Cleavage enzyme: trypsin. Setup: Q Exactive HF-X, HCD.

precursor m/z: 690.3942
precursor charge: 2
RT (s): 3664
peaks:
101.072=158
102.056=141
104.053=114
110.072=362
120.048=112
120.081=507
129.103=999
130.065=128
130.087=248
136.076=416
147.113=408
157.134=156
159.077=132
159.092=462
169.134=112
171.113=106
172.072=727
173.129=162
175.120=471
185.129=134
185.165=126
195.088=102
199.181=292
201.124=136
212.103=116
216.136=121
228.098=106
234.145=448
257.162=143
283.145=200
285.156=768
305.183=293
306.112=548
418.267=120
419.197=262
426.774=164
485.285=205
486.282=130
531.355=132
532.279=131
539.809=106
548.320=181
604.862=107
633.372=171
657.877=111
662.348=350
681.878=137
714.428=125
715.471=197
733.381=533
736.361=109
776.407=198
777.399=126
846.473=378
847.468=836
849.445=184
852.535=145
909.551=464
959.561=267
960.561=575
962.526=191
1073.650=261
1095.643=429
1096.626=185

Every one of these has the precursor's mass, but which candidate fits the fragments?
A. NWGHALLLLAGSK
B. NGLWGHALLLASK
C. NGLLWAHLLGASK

B, sequence NGLWGHALLLASK.

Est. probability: 99%
Peak assignments: immonium H 110.07; y1-H2O 129.10; y1-NH3 130.09; y1 147.11; AL-CO internal 157.13; AS internal 159.08; immonium W 159.09; GL internal 171.11; b2 172.07; AL internal 185.13; GH internal 195.09; y2-H2O 216.14; y2 234.15; a3 257.16; b3 285.16; y3 305.18; y4 418.27; y8++ 426.77; y5 531.36; y10-NH3++ 539.81; y10++ 548.32; y11++ 604.86; y12++ 633.37; precursor-NH3++ 681.88; y7 715.47; b7 736.36; b8 849.45; y8 852.54; y9 909.55; b9 962.53; y10 1095.64